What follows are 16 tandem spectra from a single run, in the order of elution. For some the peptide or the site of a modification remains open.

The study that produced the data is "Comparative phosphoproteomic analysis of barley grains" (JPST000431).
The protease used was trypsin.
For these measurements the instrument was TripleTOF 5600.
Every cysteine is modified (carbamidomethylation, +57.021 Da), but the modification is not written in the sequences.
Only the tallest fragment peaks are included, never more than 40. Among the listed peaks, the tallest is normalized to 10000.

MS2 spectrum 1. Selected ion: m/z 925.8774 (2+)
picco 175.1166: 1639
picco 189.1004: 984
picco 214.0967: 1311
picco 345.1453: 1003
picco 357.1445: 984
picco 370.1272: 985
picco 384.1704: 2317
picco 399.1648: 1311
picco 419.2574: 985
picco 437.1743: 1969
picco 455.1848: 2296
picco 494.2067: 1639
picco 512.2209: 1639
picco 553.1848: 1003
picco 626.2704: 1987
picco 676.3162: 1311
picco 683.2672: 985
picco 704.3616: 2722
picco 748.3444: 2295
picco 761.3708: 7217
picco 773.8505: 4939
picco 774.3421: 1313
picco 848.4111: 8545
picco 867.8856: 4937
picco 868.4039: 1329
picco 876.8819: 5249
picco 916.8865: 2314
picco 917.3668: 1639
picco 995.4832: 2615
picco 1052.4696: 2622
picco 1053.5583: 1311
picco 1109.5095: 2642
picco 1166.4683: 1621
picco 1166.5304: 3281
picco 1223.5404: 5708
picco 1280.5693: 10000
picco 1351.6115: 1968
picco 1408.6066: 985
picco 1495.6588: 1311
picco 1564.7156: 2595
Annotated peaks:
175.1166: y1 +R
704.3616: y6
761.3708: y7 +G
848.4111: y8 +S
995.4832: y9 +F
1109.5095: y11 +GG
1166.5304: y12 +G
1223.5404: y13 +G
1280.5693: y14 +G
1351.6115: y15 +A
676.3162: y15(2+)
1495.6588: y17 +SG
748.3444: y17(2+)
1564.7156: y18-H2O
345.1453: b4-H3PO4
876.8819: precursor-H3PO4(2+)
916.8865: precursor-H2O(2+)
917.3668: precursor-NH3(2+)
Peptide call: TS[Phospho]SSGAGGGGGFSGGNNMLR 0.40; alternatively T[Phospho]SSSGAGGGGGFSGGNNMLR 0.25; alternatively TSS[Phospho]SGAGGGGGFSGGNNMLR 0.25

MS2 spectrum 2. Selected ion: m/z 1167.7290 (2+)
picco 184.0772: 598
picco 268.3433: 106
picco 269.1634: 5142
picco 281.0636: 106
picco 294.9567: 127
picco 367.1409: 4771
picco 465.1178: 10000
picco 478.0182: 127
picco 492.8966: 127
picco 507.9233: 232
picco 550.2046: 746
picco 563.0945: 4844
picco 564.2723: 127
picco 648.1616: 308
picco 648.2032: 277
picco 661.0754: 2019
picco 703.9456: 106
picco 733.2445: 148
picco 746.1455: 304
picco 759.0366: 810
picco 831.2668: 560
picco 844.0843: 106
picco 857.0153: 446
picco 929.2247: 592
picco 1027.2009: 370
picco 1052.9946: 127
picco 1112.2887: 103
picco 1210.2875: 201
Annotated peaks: none
Peptide call: unidentified

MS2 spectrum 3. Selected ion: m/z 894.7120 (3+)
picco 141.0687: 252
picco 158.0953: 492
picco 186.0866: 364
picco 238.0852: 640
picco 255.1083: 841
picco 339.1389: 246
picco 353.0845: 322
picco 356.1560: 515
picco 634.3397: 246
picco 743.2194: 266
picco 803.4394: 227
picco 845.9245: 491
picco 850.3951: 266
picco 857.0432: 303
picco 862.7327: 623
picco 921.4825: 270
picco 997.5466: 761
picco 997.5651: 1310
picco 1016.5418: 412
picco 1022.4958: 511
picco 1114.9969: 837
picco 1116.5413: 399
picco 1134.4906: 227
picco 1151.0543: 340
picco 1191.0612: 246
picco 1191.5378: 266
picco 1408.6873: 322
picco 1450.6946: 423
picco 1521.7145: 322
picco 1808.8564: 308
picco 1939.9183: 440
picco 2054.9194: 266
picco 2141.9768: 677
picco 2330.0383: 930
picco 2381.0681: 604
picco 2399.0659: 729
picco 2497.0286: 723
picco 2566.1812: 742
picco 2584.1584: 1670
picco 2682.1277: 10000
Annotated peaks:
997.5466: y9
1450.6946: y13
1521.7145: y14 +A
1808.8564: y17 +SSL
1939.9183: y18 +M
2054.9194: y19 +D
2141.9768: y20 +S
1114.9969: y21(2+) +S
2330.0383: y22 +T
2497.0286: y23 +S[Phospho]
186.0866: b2 +NA
353.0845: b3 +S[Phospho]
743.2194: b7
1022.4958: y20-H3PO4(2+)
1116.5413: y22-H3PO4(2+)
2399.0659: y23-H3PO4
255.1083: b3-H3PO4
356.1560: b4-H3PO4
158.0953: a2
2682.1277: precursor
Peptide call: NAS[Phospho]TSSDMSSLASQGT[Phospho]PSNSAPLRR 0.60; alternatively NAS[Phospho]TSSDMSSLAS[Phospho]QGTPSNSAPLRR 0.15

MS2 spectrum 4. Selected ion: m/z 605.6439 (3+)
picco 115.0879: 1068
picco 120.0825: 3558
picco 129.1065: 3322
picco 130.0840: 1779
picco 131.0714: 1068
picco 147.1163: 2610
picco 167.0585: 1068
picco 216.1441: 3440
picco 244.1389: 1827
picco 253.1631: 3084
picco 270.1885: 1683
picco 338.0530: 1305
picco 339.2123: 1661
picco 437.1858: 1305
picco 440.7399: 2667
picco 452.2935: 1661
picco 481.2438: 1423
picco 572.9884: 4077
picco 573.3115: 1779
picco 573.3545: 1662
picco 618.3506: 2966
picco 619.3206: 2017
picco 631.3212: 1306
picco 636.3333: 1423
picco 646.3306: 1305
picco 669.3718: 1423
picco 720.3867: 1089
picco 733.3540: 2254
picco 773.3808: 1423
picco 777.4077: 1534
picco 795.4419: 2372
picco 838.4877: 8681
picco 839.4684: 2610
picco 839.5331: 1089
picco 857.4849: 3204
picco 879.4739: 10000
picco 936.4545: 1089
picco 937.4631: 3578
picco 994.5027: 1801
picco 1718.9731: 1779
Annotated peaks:
636.3333: y6
879.4739: y8 +SR
994.5027: y9 +D
773.3808: y14(2+)
270.1885: b2 +LR
437.1858: b3 +S[Phospho]
936.4545: b8
130.0840: y1-NH3
619.3206: y6-NH3
253.1631: b2-NH3
339.2123: b3-H3PO4
452.2935: b4-H3PO4
838.4877: b8-H3PO4
618.3506: b12-H3PO4(2+)
572.9884: precursor-H3PO4(3+)
216.1441: internal-SR-CO
244.1389: internal-SR
120.0825: imm. F
Peptide call: LRS[Phospho]LSALDSRPGTFSK 0.85; alternatively LRSLS[Phospho]ALDSRPGTFSK 0.05
Chemical formula: C75H128N23O27P; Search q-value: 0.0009; Order taken from the database: L1-R2, L4-L7, S9-R10, P11-K16

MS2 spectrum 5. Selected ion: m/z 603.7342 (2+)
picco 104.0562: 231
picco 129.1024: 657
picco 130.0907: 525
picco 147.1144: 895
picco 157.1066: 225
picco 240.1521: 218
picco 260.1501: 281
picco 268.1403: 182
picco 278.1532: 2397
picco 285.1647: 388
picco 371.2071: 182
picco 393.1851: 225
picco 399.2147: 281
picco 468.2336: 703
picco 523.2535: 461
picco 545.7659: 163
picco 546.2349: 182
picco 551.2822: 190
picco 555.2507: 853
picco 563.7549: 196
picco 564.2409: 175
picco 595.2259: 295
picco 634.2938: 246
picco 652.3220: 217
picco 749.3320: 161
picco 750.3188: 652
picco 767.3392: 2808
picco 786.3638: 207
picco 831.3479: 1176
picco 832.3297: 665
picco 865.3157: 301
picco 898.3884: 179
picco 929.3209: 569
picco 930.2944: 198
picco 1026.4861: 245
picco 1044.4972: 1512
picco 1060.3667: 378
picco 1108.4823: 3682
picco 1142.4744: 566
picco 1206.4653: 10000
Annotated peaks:
147.1144: y1 +K
278.1532: y2 +M
393.1851: y3 +D
285.1647: b2 +RQ
399.2147: b3 +N
929.3209: b7
1060.3667: b8 +M
129.1024: y1-H2O
268.1403: b2-NH3
468.2336: b4-H3PO4
831.3479: b7-H3PO4
595.2259: precursor-NH3(2+)
1206.4653: precursor
104.0562: imm. M
Peptide call: RQNS[Phospho]M[Oxidation]TDMK 0.90; alternatively RQNSM[Oxidation]T[Phospho]DMK 0.10
Chemical formula: C42H76N15O20PS2; Order taken from the database: R1-Q2, S4-T6

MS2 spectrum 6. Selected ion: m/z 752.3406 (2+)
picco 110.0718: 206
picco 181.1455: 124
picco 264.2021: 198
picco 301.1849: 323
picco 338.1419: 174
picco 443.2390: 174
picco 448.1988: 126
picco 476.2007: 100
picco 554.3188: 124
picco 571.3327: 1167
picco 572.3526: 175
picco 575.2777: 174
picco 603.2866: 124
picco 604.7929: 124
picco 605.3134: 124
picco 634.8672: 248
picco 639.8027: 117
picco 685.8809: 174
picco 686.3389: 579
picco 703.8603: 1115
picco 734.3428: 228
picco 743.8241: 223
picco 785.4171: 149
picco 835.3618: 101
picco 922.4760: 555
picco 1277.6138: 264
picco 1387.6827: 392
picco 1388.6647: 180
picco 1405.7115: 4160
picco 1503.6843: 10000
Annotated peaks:
301.1849: y3 +PGK
571.3327: y5 +NR
785.4171: y7 +VD
922.4760: y8 +H
1277.6138: y12-H3PO4
835.3618: b9-H3PO4
743.8241: precursor-NH3(2+)
110.0718: imm. H
Peptide call: AGS[Phospho]GTQHVDNRPGK 0.60; alternatively AGSGT[Phospho]QHVDNRPGK 0.30

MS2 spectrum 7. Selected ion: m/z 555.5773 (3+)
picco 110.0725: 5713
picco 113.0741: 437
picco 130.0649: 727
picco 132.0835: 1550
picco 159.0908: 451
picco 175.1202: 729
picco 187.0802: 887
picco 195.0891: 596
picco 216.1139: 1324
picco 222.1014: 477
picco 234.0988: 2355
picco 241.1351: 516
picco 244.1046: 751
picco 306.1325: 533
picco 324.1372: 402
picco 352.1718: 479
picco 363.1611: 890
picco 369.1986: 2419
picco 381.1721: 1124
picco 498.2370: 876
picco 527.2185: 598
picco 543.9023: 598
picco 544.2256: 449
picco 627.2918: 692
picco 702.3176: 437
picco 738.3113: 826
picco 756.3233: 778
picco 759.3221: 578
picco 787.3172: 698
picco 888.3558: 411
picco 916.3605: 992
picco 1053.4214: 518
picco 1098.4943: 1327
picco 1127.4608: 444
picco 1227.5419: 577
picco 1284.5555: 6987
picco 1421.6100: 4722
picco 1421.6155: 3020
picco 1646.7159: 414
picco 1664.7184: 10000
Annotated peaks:
175.1202: y1 +R
369.1986: y3 +HG
498.2370: y4 +E
627.2918: y5 +E
756.3233: y6 +E
1098.4943: y9 +GER
1227.5419: y10 +E
1284.5555: y11 +G
1421.6155: y12 +H
244.1046: b2 +GW
381.1721: b3 +H
352.1718: y3-NH3
738.3113: y6-H2O
702.3176: y12-H2O(2+)
363.1611: b3-H2O
216.1139: a2
1664.7184: precursor
195.0891: internal-HG
110.0725: imm. H
159.0908: imm. W
Peptide call: GWHGEGEREEEHGR 0.99
Chemical formula: C68H97N25O25; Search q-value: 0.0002; Order taken from the database: G1-W2, G6-R8, H12-G13

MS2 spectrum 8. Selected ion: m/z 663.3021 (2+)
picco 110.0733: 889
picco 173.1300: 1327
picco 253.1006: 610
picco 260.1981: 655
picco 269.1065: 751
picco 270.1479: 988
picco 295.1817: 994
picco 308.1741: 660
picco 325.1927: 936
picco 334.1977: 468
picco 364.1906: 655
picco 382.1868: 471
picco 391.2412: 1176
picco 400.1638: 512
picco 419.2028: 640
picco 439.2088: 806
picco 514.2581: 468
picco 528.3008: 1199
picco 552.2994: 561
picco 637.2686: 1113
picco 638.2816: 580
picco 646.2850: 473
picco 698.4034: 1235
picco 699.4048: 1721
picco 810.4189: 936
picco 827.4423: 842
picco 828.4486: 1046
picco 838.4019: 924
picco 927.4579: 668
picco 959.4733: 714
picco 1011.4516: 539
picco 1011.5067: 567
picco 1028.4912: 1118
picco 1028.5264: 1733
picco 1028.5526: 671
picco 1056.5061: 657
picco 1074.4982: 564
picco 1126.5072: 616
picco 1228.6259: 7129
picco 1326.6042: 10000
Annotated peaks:
260.1981: y2 +LK
391.2412: y3 +M
528.3008: y4 +H
698.4034: y6 +GL
827.4423: y7 +E
810.4189: y7-NH3
514.2581: y9-H3PO4(2+)
270.1479: b3-H3PO4
419.2028: b8-H3PO4(2+)
173.1300: a2
308.1741: internal-GLH
110.0733: imm. H
Peptide call: SIS[Phospho]MEGLHMLK 0.70; alternatively S[Phospho]ISMEGLHMLK 0.30

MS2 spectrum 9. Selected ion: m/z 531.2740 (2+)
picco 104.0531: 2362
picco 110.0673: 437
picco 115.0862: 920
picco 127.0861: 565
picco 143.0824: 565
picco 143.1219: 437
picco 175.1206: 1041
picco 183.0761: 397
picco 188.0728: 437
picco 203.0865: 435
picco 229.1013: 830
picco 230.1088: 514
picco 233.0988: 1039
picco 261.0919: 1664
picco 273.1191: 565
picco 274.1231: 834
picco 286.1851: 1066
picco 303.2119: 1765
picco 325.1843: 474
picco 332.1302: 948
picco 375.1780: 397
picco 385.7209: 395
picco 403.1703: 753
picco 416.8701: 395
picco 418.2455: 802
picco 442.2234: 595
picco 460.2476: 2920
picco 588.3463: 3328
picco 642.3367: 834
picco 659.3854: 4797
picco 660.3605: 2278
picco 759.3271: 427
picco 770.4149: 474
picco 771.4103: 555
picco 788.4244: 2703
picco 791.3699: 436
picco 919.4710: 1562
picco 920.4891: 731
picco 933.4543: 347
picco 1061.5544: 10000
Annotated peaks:
303.2119: y2 +RK
418.2455: y3 +D
588.3463: y5 +GI
659.3854: y6 +A
788.4244: y7 +E
919.4710: y8 +M
143.0824: b2 +AA
274.1231: b3 +M
403.1703: b4 +E
759.3271: b8
286.1851: y2-NH3
770.4149: y7-H2O
771.4103: y7-NH3
115.0862: a2
203.0865: internal-AM
261.0919: internal-ME
332.1302: internal-AME
104.0531: imm. M
Peptide call: AAMEAGIDRK 0.99
Chemical formula: C43H76N14O15S; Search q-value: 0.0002; Order taken from the database: G6-I7, R9-K10

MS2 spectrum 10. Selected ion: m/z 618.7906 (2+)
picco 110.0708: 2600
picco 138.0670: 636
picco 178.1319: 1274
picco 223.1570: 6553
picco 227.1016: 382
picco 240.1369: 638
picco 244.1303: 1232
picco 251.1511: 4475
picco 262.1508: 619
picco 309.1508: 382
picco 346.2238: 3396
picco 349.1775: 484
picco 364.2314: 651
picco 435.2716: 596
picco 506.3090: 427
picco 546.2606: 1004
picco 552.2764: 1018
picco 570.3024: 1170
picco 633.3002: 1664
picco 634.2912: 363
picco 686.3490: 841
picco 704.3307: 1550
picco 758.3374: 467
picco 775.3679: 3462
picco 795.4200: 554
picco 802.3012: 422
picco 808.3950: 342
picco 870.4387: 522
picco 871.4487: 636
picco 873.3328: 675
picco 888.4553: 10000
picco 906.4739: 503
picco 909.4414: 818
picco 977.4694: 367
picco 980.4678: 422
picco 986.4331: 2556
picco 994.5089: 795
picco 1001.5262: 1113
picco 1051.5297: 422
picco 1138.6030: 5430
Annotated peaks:
262.1508: y2 +SR
349.1775: y3 +S
802.3012: y8
873.3328: y9 +A
986.4331: y10 +L
251.1511: b2 +HI
364.2314: b3 +L
435.2716: b4 +A
506.3090: b5 +A
546.2606: y6-H3PO4
633.3002: y7-H3PO4
704.3307: y8-H3PO4
775.3679: y9-H3PO4
888.4553: y10-H3PO4
1001.5262: y11-H3PO4
346.2238: b3-H2O
223.1570: a2
110.0708: imm. H
Peptide call: HILAASGS[Phospho]ASSR 0.65; alternatively HILAASGSAS[Phospho]SR 0.20; alternatively HILAAS[Phospho]GSASSR 0.10

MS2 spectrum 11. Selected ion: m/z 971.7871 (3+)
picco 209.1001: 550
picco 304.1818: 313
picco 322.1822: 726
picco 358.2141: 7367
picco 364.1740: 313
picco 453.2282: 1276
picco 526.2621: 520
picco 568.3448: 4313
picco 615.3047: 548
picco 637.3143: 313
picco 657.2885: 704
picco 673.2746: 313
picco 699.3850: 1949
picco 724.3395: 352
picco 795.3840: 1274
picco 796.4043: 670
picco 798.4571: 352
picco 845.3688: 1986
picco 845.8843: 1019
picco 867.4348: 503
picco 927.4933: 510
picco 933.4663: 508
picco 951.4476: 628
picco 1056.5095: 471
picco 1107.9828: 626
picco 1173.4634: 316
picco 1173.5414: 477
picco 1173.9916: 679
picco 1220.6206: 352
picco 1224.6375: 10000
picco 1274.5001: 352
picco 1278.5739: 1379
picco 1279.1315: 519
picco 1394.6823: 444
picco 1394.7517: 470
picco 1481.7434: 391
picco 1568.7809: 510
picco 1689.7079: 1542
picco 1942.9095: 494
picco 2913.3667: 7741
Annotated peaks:
358.2141: y3 +PNK
568.3448: y5 +PI
699.3850: y6 +M
798.4571: y7 +V
927.4933: y8 +E
1224.6375: y11 +PAE
1394.7517: y13 +GL
1481.7434: y14 +S
1568.7809: y15 +S
209.1001: b2 +HA
322.1822: b3 +L
453.2282: b4 +M
637.3143: b6 +PS
724.3395: b7 +S
795.3840: b8 +A
1274.5001: b12
673.2746: b13(2+) +A
1689.7079: b17
845.3688: b17(2+)
1107.9828: b22(2+)
1278.5739: b25(2+) +MPI
1173.5414: y23-H2O(2+)
304.1818: b3-H2O
951.4476: b10-H3PO4
657.2885: internal-PAEEVM
Peptide call: HALMPSSASS[Phospho]PQASSGLPAEEVMPIPNK 0.75; alternatively HALMPSSAS[Phospho]SPQASSGLPAEEVMPIPNK 0.25

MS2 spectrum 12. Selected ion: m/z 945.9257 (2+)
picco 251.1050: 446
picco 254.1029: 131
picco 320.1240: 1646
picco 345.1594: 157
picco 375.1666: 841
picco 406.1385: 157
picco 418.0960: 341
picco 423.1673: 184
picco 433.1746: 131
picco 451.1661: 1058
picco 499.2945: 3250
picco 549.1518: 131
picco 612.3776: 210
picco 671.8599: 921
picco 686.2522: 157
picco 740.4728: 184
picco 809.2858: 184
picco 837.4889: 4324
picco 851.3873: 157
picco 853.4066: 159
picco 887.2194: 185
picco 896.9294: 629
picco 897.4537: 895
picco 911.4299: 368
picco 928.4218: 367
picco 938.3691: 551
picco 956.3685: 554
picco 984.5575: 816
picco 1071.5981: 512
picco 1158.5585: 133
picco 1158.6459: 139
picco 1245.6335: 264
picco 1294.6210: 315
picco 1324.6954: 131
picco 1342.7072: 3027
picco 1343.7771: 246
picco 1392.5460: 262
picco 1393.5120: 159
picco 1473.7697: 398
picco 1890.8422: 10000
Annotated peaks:
499.2945: y4
612.3776: y5 +L
837.4889: y7 +PQ
984.5575: y8 +F
1071.5981: y9 +S
1158.6459: y10 +S
1342.7072: y12 +PS
671.8599: y12(2+)
1473.7697: y13 +M
251.1050: b2 +SY
418.0960: b3 +S[Phospho]
549.1518: b4 +M
1392.5460: b12
1324.6954: y12-H2O
853.4066: y15-H3PO4(2+)
320.1240: b3-H3PO4
451.1661: b4-H3PO4
956.3685: b9-H3PO4
896.9294: precursor-H3PO4(2+)
1890.8422: precursor
Peptide call: SYS[Phospho]MPSSSFPQLPNIR 0.90; alternatively S[Phospho]YSMPSSSFPQLPNIR 0.05
Chemical formula: C80H124N21O28PS; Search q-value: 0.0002; Order taken from the database: S1-Y2, P5-S6, P10-Q11, P13-R16

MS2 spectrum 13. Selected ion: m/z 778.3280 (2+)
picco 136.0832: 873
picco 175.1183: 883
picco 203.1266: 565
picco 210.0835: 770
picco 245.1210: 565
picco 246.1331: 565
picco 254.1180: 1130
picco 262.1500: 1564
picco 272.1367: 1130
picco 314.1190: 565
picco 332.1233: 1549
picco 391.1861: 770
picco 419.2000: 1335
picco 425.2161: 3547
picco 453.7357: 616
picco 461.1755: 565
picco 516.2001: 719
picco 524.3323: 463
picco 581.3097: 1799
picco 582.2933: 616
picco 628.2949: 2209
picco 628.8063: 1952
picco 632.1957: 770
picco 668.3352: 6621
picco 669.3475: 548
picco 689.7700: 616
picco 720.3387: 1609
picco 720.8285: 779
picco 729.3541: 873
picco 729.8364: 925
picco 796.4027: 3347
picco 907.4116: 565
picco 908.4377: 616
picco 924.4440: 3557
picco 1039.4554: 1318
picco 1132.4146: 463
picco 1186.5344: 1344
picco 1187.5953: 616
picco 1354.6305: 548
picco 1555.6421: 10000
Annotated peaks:
175.1183: y1 +R
262.1500: y2 +S
425.2161: y3 +Y
581.3097: y5 +GV
668.3352: y6 +S
796.4027: y7 +Q
924.4440: y8 +Q
1186.5344: y10 +FD
632.1957: b5
245.1210: y2-NH3
907.4116: y8-NH3
628.2949: y11-H3PO4(2+)
419.2000: b4-H3PO4
1555.6421: precursor
Peptide call: TTS[Phospho]FDQQSGVYSR 0.70; alternatively T[Phospho]TSFDQQSGVYSR 0.15; alternatively TT[Phospho]SFDQQSGVYSR 0.15

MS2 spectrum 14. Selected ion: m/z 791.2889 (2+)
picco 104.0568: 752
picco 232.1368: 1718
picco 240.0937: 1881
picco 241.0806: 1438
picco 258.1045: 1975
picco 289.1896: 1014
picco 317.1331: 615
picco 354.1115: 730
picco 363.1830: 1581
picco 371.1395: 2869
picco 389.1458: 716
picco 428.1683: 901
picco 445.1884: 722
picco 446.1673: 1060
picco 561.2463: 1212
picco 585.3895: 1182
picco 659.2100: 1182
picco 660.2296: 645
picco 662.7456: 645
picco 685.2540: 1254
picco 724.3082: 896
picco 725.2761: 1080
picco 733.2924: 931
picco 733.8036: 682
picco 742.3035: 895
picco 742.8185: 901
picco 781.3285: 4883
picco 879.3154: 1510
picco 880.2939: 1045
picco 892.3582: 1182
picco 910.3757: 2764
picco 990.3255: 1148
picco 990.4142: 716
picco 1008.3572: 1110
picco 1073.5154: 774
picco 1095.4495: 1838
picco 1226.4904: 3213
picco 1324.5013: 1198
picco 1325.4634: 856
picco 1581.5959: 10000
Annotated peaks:
232.1368: y2 +GR
363.1830: y3 +M
659.2100: y5 +S[Phospho]E
879.3154: y7 +GY
1008.3572: y8 +E
662.7456: y11(2+) +MGQ
258.1045: b2 +EQ
389.1458: b3 +M
446.1673: b4 +G
561.2463: y5-H3PO4
724.3082: y6-H3PO4
781.3285: y7-H3PO4
910.3757: y8-H3PO4
990.3255: y8-H2O
1095.4495: y10-H3PO4
1226.4904: y11-H3PO4
240.0937: b2-H2O
241.0806: b2-NH3
371.1395: b3-H2O
428.1683: b4-H2O
685.2540: b6-H2O
742.3035: precursor-H3PO4(2+)
Peptide call: EQMGQEGYS[Phospho]EMGR 0.99
Chemical formula: C59H93N18O27PS2; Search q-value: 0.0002; Order taken from the database: E1-Q2, G7-Y8, S9-E10, G12-R13

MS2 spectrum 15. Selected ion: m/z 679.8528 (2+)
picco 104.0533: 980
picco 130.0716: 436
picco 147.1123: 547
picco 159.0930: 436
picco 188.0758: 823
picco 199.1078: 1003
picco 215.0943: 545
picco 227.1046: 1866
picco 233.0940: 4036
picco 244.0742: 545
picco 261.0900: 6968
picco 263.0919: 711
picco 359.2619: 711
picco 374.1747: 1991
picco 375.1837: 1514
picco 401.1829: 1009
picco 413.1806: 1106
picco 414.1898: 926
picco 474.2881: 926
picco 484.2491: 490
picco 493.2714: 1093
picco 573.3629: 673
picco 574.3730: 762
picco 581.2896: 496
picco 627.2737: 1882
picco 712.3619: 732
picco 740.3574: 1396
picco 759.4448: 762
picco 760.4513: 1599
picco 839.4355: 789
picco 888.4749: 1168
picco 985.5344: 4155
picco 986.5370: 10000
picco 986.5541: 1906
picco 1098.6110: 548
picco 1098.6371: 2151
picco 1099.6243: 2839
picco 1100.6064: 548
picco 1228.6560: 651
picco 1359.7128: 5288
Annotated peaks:
147.1123: y1 +K
359.2619: y3 +IV
474.2881: y4 +D
573.3629: y5 +V
759.4448: y6 +W
888.4749: y7 +E
985.5344: y8 +P
493.2714: y8(2+)
1098.6110: y9 +L
261.0900: b2 +ME
374.1747: b3 +L
233.0940: a2
401.1829: internal-WVD
413.1806: internal-PEW
627.2737: internal-PEWVD
740.3574: internal-PEWVDI
104.0533: imm. M
159.0930: imm. W
Peptide call: MELPEWVDIVK 0.99
Chemical formula: C63H99N13O18S; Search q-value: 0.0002; Order taken from the database: M1-E2, I9-V10

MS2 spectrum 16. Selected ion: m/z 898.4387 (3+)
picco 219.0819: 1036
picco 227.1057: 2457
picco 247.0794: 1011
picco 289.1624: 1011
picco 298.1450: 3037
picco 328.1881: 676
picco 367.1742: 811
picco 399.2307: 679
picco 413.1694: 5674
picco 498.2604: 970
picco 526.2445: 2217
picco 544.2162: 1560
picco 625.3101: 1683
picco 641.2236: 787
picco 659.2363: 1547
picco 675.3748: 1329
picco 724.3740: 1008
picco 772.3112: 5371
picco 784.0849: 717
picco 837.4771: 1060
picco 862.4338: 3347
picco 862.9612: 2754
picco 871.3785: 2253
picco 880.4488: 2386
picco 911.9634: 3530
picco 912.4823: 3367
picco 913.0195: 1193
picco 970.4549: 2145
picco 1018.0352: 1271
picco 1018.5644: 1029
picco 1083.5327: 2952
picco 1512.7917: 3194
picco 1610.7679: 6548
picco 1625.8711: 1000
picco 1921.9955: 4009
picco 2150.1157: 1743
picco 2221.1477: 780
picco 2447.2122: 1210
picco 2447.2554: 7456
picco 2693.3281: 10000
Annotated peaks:
289.1624: y2 +NR
1610.7679: y14
862.4338: y15(2+) +L
911.9634: y16(2+) +V
1921.9955: y17 +V
1018.0352: y18(2+) +I
2150.1157: y19 +D
2221.1477: y20 +A
2447.2122: y22 +PE
247.0794: b2 +DM
544.2162: b5 +PEA
659.2363: b6 +D
772.3112: b7 +I
871.3785: b8 +V
970.4549: b9 +V
1083.5327: b10 +L
675.3748: y5-H3PO4
1512.7917: y14-H3PO4
1625.8711: y15-H3PO4
862.9612: y16-H3PO4(2+)
641.2236: b6-H2O
219.0819: a2
328.1881: internal-DIV
413.1694: internal-PEAD
Peptide call: DMPEADIVVLPAGSPVTLDFRT[Phospho]NR 0.50; alternatively DMPEADIVVLPAGS[Phospho]PVTLDFRTNR 0.35; alternatively DMPEADIVVLPAGSPVT[Phospho]LDFRTNR 0.05